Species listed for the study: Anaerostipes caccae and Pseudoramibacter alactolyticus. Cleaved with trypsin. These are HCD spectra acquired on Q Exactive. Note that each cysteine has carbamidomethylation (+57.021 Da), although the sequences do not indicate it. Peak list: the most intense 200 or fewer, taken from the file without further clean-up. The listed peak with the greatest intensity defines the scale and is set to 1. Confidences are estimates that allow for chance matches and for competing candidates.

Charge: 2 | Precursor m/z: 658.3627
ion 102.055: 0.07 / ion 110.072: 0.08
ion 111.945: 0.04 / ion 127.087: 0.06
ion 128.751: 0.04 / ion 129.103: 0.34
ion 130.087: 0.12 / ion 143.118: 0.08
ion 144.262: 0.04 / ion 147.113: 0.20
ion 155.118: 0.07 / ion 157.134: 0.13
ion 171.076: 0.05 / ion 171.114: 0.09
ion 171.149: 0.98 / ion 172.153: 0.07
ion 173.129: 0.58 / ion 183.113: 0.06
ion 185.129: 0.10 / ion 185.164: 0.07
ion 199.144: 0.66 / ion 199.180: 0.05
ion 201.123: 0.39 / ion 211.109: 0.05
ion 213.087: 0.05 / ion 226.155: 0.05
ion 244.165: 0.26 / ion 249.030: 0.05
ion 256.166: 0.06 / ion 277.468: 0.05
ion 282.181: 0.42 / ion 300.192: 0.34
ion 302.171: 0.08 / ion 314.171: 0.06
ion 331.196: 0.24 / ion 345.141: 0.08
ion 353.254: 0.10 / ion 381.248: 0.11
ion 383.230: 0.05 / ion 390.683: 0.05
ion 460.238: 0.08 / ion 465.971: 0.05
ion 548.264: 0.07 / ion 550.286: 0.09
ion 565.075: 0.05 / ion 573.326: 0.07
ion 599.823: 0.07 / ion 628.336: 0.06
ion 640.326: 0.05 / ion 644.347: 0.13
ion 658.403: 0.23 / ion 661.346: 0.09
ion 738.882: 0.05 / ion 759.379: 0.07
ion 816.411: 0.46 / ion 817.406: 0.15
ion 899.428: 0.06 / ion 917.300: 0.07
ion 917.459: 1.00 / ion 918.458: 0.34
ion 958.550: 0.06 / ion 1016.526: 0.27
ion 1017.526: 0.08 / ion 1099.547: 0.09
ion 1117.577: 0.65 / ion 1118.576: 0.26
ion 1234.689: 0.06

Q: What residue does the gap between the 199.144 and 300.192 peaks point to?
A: The gap comes to 101.048. The residue that fits is threonine (T), residue mass 101.048.

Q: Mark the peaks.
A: 147.113 -> y1 +K, 244.165 -> y2 +P, 331.196 -> y3 +S, 460.238 -> y4 +E, 573.326 -> y5 +I, 816.411 -> y8 +GDA, 917.459 -> y9 +T, 1016.526 -> y10 +V, 1117.577 -> y11 +T, 199.144 -> b2 +VV, 300.192 -> b3 +T, 129.103 -> y1-18, 130.087 -> y1-17, 226.155 -> y2-18, 314.171 -> y3-17, 550.286 -> y11-18^2, 599.823 -> y12-18^2, 282.181 -> b3-18, 381.248 -> b4-18, 171.149 -> a2, 157.134 -> int AI-28, 173.129 -> int VT-28, 183.113 -> int VT-18, 185.129 -> int AI, 201.123 -> int VT, 302.171 -> int TVT, 345.141 -> int TGDA, 102.055 -> E immonium, 172.153 -> a2 13C, 918.458 -> y9 13C, 1017.526 -> y10 13C, 1118.576 -> y11 13C

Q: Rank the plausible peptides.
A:
  VVTVTGDAIESPK [0.99]

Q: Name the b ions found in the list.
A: b2 and b3.

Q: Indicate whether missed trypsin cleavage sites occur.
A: Missed cleavages: none.

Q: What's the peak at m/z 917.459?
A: mz=917.459; ion=y9; description=the last 9 residues (TGDAIESPK), charge 1+